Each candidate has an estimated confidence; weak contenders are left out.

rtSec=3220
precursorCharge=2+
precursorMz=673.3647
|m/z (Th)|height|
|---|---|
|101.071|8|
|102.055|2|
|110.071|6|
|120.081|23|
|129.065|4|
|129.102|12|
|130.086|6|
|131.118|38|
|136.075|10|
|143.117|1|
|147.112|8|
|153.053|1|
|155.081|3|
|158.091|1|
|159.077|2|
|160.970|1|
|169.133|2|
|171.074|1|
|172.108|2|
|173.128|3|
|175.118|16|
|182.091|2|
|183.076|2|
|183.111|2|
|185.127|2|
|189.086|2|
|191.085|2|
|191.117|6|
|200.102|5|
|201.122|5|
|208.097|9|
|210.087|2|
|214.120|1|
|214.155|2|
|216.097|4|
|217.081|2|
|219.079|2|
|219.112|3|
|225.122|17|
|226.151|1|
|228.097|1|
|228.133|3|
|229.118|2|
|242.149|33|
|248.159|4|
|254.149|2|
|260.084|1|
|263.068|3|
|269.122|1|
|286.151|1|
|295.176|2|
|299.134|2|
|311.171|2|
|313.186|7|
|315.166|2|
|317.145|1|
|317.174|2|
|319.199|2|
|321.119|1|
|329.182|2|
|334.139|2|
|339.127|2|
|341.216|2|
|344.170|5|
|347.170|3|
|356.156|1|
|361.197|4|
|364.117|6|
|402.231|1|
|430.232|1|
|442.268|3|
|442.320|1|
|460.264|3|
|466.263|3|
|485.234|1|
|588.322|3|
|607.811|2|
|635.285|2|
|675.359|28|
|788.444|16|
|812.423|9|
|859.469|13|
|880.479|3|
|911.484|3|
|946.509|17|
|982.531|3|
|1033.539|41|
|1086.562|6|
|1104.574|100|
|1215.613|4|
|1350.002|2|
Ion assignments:
175.118 y(1) +R
361.197 y(2) +W
460.264 y(3) +V
588.322 y(4) +Q
675.359 y(5) +S
788.444 y(6) +I
859.469 y(7) +A
946.509 y(8) +S
1033.539 y(9) +S
1104.574 y(10) +A
242.149 b(2) +LQ
313.186 b(3) +A
158.091 y(1)-NH3
344.170 y(2)-NH3
1086.562 y(10)-H2O
1215.613 y(11)-NH3
607.811 y(11)-H2O^2
225.122 b(2)-NH3
295.176 b(3)-H2O
214.155 a(2)
159.077 int AS
172.108 int QA-CO
173.128 int IS-CO
183.111 int IS-H2O
185.127 int AI
200.102 int QA
201.122 int IS
216.097 int SQ
228.133 int QV
311.171 int ISQ-H2O
315.166 int SQV
317.145 int ASSA
329.182 int ISQ
101.071 Q immonium
Candidates, best first:
1) LQASSAISQVWR: 0.99
Chemical formula: C59H96N18O18
Bond coverage: 10 of 11
Protein match: Acetyl-coenzyme A carboxylase carboxyl transferase subunit alpha (accA, A0AA87TFQ8)
Measured neutral mass: 1344.715 Da
Residues the ladder does not order: L1-Q2
Probable second peptide in the scan: TDM[Oxidation]AVFAQFATK (2+, m/z 673.33): y(1) 147.112, b(2) 217.081, y(2) 248.159, y(3) 319.199, b(3) 364.117, y(4) 466.263, y(7) 812.423, y(9) 982.531

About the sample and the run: Digestion enzyme: trypsin. The measurements were made on Q Exactive.